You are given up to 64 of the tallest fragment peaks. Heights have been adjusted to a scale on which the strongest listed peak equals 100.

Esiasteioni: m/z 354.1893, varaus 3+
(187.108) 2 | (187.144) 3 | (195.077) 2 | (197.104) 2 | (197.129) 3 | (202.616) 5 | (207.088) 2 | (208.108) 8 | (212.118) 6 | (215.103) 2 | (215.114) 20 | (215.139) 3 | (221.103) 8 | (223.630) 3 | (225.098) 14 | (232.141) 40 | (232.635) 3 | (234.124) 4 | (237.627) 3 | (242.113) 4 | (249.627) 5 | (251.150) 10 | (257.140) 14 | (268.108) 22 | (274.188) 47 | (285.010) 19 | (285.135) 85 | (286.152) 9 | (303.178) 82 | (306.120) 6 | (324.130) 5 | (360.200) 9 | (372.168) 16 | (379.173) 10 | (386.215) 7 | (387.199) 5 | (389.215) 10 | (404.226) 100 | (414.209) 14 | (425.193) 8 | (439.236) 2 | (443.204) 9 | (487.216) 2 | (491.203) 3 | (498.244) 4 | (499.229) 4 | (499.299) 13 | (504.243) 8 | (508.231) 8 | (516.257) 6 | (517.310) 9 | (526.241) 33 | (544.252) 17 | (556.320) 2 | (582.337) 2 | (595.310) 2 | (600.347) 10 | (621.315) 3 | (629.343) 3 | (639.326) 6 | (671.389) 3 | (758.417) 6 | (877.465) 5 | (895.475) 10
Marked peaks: [(232.141, "y2"), (303.178, "y3"), (404.226, "y4"), (202.616, "y4^2"), (517.310, "y5"), (285.135, "b2"), (372.168, "b3"), (443.204, "b4"), (544.252, "b5"), (215.114, "y2-17"), (286.152, "y3-17"), (386.215, "y4-18"), (387.199, "y4-17"), (499.299, "y5-18"), (600.347, "y6-18"), (671.389, "y7-18"), (758.417, "y8-18"), (895.475, "y9-18"), (425.193, "b4-18"), (526.241, "b5-18"), (639.326, "b6-18"), (257.140, "a2"), (516.257, "a5"), (187.144, "int TL-28"), (197.104, "int HS-28"), (197.129, "int TL-18"), (207.088, "int HS-18"), (215.139, "int TL"), (225.098, "int HS")]
Hits:
1) FHSATLTAGR (very strong)
Modified residues: none
Formula: C46H73N15O14
Precursor mass error: -0.1 ppm
Share of listed intensity explained: 68%
Cleavages seen: 7 of 9

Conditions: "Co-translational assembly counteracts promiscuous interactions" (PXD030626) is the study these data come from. The specimen is from Saccharomyces cerevisiae. The sample: material: affinity pull-down eluate. Digestion of the proteins employed trypsin. Spectra from Orbitrap Fusion Lumos. Processing: isotope clusters collapsed and converted to charge 1; other peaks left as measured.